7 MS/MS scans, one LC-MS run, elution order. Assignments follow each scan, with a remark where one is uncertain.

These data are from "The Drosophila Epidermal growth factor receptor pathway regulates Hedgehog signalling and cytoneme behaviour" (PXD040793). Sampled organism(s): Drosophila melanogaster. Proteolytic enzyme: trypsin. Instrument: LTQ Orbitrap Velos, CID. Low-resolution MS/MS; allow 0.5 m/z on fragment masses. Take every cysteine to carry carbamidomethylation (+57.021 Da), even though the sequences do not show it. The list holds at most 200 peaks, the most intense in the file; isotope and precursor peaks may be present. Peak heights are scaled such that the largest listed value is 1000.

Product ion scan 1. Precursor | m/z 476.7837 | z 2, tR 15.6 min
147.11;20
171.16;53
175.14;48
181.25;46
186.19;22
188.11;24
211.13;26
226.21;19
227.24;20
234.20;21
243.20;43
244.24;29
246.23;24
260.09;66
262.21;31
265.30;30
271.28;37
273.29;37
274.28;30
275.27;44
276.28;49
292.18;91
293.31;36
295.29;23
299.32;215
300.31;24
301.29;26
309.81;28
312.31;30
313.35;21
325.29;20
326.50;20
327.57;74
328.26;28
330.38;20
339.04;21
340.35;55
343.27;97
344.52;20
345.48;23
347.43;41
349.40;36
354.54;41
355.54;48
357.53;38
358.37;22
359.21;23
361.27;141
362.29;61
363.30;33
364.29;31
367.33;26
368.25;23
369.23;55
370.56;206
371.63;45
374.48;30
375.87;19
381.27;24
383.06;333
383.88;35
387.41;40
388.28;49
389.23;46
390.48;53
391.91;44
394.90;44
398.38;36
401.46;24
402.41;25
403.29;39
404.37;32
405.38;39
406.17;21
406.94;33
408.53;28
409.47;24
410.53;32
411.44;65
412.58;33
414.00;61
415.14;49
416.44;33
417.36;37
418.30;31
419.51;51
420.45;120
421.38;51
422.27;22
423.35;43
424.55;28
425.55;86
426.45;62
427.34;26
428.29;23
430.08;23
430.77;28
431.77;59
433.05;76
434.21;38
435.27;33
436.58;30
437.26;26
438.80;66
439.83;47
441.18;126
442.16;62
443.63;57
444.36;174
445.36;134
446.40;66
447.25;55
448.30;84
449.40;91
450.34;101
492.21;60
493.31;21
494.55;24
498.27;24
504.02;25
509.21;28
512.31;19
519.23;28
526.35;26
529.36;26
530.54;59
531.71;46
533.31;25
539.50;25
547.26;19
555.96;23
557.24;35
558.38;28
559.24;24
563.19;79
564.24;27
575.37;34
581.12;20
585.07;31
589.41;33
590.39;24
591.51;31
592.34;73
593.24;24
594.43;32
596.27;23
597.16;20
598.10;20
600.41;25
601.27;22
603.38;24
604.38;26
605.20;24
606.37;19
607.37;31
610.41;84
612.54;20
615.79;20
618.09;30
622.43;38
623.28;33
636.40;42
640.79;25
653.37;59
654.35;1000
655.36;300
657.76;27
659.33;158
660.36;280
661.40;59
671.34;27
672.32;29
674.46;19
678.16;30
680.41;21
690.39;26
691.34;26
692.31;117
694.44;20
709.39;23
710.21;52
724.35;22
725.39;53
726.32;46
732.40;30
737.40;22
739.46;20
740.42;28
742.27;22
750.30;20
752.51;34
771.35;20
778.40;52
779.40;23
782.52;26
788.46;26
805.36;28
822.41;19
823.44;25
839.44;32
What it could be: no confident match
Observed mass: 951.553 Da

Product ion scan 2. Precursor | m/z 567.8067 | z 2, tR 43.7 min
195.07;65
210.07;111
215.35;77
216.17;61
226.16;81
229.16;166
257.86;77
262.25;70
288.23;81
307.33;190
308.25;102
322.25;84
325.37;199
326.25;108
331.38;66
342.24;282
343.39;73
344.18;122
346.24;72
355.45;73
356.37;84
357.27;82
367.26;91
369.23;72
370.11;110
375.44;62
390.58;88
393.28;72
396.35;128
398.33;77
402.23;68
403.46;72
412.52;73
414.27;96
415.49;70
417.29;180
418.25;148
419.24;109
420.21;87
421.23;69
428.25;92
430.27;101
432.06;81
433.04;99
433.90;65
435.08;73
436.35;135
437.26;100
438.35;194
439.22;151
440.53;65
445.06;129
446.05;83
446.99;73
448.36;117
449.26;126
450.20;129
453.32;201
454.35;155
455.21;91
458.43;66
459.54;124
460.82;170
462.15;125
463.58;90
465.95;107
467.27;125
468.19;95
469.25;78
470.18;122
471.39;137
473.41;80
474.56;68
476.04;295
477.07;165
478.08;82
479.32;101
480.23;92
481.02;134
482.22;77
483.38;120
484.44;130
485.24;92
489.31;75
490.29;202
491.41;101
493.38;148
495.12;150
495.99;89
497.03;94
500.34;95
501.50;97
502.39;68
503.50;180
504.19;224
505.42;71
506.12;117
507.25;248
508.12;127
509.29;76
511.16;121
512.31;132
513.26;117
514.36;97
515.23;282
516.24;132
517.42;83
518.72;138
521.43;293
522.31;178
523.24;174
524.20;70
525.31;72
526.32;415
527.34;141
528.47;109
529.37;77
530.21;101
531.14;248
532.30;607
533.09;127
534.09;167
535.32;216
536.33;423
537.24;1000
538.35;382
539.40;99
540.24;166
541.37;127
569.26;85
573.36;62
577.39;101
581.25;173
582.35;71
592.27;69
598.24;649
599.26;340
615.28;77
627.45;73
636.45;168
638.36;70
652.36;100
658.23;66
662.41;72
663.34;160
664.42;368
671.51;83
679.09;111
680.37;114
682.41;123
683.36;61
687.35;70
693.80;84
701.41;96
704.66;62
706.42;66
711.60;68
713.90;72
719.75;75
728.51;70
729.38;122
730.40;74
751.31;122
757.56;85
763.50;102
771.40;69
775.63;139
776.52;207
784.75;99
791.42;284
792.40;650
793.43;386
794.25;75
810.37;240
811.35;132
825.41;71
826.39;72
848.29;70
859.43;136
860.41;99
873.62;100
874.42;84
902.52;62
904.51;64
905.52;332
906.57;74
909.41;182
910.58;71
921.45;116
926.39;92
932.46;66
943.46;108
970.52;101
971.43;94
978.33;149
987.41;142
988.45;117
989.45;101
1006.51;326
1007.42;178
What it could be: no reliable match
Observed mass: 1133.599 Da

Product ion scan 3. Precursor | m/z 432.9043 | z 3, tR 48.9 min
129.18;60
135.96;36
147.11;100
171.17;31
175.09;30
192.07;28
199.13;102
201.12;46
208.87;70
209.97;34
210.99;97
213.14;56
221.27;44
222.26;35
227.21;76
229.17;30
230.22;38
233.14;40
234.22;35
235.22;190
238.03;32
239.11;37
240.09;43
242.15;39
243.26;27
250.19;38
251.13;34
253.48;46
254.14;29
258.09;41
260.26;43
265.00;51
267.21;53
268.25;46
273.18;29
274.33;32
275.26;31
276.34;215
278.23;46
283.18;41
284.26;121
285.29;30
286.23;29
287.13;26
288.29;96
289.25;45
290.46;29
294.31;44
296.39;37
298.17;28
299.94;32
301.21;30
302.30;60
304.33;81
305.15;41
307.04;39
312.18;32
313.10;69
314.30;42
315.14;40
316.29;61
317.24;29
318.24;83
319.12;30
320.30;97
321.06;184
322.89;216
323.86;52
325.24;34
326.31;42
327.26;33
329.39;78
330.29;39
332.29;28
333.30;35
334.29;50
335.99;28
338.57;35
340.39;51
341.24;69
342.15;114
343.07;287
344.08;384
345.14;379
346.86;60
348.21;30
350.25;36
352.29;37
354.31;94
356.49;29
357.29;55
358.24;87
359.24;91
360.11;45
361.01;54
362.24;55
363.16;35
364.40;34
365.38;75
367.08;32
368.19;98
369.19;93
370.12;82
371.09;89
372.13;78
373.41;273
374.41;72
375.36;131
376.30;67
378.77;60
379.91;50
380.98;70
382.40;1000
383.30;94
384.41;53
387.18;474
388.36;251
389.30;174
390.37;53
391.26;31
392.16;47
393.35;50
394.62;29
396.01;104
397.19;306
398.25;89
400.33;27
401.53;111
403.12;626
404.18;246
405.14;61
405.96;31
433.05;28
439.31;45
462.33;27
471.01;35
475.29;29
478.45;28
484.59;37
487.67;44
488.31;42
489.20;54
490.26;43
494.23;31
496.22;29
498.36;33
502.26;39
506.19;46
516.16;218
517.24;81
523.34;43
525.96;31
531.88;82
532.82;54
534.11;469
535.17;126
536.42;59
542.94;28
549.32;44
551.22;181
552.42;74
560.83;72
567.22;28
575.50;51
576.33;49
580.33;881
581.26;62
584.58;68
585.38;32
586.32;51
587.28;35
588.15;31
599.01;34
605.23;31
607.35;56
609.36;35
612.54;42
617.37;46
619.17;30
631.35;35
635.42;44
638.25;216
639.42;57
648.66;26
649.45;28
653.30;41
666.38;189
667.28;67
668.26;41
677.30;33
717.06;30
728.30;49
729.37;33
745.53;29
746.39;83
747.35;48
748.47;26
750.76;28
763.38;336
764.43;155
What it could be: no confident match
Observed mass: 1295.691 Da

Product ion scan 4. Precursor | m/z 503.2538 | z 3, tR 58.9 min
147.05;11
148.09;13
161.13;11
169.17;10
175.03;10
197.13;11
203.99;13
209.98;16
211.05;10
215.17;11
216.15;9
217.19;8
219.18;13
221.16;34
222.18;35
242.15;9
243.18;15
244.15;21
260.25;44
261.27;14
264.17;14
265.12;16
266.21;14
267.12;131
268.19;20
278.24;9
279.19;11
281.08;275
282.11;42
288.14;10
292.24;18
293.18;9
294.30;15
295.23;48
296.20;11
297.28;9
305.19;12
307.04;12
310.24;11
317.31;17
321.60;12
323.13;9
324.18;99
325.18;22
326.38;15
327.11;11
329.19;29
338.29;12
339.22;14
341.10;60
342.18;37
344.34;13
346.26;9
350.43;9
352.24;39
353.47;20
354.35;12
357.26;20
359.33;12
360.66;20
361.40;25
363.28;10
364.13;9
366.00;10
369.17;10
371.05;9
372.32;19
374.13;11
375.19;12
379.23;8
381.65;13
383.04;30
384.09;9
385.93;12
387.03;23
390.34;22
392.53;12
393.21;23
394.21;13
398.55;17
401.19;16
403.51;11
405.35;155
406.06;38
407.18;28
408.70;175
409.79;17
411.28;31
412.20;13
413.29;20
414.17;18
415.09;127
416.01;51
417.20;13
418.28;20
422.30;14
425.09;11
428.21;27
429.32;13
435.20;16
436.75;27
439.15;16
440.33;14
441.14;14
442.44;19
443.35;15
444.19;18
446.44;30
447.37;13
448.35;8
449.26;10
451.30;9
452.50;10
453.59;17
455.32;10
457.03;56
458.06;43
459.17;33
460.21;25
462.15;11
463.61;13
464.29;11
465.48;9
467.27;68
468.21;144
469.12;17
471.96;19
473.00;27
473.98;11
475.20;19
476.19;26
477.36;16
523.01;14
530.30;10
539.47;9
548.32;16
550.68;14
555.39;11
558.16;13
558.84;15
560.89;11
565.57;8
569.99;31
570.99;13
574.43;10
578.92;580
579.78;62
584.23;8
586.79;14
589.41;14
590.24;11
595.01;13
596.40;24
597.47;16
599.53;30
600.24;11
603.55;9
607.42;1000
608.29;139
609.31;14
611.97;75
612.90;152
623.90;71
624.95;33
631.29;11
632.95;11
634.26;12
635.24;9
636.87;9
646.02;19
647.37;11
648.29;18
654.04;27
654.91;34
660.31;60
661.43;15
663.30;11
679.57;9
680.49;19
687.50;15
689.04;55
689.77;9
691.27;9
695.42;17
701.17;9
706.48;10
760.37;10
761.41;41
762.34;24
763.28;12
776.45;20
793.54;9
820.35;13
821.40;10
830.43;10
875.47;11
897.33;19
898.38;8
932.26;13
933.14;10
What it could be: unidentified
Observed mass: 1506.740 Da

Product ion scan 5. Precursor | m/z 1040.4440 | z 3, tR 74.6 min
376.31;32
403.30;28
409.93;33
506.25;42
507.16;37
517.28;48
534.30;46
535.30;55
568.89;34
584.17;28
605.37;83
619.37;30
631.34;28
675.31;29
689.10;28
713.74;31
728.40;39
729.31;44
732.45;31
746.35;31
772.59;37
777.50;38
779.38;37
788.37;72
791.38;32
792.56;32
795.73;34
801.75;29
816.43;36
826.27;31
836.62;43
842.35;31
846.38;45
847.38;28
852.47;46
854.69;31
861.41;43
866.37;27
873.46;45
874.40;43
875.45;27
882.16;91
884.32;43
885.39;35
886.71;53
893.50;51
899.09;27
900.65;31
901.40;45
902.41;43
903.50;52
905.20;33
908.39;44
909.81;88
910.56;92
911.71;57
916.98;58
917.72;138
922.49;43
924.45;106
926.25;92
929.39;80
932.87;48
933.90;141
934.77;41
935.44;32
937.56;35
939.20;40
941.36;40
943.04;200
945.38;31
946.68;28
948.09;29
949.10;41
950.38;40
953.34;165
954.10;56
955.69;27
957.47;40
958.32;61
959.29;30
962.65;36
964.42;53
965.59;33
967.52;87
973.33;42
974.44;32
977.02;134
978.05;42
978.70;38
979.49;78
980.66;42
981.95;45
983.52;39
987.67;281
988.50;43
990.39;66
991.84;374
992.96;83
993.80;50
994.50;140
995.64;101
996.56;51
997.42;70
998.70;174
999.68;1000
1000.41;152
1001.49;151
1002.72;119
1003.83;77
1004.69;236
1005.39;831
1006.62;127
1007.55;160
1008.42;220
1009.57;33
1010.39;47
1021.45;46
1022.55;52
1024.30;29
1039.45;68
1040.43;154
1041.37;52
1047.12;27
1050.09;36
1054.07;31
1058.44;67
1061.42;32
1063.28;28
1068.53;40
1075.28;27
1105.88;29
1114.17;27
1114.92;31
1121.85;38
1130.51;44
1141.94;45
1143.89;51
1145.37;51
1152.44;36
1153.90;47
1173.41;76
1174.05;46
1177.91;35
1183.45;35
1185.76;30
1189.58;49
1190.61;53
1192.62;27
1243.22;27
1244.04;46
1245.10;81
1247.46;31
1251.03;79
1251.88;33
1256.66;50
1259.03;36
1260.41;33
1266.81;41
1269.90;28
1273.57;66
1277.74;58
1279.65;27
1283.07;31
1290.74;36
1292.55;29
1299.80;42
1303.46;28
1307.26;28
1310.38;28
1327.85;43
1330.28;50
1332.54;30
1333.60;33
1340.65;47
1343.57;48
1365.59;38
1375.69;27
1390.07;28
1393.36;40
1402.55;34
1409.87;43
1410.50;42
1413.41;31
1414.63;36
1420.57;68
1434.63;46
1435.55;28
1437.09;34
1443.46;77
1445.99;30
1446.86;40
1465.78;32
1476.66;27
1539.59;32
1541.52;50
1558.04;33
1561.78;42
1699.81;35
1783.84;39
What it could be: unidentified
Observed mass: 3118.310 Da

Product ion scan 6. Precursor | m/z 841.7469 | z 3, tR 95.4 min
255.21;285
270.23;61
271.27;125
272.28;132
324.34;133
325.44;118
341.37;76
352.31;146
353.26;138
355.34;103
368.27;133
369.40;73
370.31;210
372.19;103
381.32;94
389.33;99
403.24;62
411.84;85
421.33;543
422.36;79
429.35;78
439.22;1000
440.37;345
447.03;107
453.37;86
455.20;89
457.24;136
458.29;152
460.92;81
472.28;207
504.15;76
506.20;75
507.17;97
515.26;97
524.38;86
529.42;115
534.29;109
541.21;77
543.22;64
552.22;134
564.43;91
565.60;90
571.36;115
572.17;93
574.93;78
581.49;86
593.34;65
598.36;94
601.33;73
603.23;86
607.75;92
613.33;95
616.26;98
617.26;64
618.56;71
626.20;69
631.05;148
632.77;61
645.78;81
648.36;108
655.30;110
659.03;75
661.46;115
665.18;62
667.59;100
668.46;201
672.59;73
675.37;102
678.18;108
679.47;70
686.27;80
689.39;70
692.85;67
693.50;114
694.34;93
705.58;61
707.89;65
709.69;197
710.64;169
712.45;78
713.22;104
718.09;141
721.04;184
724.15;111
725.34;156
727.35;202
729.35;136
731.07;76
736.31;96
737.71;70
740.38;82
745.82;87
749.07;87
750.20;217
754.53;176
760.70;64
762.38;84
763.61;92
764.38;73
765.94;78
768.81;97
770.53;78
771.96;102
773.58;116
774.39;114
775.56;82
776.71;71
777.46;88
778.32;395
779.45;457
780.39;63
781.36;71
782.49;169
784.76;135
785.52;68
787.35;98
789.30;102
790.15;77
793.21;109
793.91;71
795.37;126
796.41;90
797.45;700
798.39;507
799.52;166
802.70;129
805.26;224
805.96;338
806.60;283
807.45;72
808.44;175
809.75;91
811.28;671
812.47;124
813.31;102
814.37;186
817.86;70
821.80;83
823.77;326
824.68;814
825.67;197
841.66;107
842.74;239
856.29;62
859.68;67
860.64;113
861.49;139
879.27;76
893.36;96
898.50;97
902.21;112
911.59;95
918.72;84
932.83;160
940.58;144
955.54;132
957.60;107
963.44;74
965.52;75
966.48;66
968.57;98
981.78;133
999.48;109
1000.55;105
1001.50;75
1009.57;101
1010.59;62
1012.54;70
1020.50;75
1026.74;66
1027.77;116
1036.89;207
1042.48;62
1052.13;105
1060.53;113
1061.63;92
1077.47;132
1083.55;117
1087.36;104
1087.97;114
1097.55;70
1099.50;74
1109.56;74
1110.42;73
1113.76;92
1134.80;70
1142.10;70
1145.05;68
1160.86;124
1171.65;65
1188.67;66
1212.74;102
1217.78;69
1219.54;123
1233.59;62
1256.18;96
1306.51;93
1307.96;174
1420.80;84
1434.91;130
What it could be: unidentified
Observed mass: 2522.219 Da

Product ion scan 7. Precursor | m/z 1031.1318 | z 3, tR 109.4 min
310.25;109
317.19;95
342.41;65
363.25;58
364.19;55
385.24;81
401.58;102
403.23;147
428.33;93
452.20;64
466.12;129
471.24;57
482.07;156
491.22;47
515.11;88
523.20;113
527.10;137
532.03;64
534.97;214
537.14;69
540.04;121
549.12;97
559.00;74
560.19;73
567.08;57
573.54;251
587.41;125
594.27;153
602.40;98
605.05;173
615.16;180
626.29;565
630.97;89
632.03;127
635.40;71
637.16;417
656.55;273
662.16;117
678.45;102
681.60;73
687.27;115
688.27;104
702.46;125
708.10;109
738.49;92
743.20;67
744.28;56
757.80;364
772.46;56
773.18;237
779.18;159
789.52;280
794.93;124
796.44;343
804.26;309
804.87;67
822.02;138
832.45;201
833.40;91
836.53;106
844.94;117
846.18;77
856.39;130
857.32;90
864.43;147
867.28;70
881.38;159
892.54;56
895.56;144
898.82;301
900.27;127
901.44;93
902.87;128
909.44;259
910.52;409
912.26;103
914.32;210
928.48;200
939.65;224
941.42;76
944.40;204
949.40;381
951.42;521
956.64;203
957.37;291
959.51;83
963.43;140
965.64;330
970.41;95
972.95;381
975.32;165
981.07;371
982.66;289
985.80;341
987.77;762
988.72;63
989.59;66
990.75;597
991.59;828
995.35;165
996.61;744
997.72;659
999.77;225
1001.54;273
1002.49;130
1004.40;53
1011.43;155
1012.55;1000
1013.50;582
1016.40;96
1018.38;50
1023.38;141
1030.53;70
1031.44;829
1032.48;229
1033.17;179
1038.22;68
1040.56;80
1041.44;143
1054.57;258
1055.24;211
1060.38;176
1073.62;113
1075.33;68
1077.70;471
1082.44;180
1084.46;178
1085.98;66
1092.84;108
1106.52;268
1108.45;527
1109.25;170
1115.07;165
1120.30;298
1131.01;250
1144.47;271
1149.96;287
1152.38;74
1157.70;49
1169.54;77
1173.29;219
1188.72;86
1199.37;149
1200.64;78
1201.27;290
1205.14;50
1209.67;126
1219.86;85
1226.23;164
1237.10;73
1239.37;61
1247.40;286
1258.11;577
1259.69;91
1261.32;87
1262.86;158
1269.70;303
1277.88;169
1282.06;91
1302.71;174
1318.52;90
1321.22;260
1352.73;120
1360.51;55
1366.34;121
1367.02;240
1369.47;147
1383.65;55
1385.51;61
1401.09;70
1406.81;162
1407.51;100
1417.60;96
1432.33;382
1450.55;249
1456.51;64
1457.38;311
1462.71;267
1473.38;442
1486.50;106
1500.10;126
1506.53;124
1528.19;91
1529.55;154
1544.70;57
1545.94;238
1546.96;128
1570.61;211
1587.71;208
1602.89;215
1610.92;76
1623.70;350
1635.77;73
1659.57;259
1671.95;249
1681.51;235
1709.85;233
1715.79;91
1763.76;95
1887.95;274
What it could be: no peptide assigned
Observed mass: 3090.374 Da